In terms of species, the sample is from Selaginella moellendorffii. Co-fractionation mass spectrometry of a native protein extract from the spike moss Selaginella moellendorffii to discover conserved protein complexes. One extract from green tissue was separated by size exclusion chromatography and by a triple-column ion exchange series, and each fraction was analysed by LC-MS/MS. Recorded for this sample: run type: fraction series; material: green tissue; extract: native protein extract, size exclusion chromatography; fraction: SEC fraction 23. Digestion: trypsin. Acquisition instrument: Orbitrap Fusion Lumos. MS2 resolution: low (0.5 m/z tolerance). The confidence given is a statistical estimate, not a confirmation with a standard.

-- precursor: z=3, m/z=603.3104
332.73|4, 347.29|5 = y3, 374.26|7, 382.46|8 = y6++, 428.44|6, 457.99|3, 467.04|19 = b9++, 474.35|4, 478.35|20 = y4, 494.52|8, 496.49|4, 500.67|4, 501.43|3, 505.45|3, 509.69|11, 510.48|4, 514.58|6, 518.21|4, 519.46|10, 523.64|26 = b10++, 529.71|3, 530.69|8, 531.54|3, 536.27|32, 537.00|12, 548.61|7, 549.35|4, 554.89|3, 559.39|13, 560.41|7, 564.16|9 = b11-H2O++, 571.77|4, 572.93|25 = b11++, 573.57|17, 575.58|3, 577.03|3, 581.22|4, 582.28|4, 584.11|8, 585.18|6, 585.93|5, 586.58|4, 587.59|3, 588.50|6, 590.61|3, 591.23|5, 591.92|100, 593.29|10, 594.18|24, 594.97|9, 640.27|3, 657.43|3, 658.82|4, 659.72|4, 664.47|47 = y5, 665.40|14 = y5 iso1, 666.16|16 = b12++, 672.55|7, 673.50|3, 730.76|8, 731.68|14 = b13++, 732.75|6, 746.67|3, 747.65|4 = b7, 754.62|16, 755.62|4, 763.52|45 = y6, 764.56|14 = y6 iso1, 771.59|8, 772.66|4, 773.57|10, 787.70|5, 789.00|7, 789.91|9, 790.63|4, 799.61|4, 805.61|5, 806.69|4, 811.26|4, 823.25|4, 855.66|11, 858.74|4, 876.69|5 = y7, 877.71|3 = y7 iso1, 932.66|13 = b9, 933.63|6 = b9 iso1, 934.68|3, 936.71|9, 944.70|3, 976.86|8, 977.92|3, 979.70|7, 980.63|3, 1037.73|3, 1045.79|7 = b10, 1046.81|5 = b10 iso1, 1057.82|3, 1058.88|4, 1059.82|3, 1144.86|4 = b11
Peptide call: STGKPLYNAIVWMDGR (0.99)
Chemical formula: C81H126N22O23S; Calculated mass: 1806.9087 Da; Mass error: +0.4 ppm; Matched intensity: 35%; Bonds covered: 6 of 15; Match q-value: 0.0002; Neutral mass: 1806.909 Da; Residues the ladder does not order: S1-Y7, N8-A9, D14-R16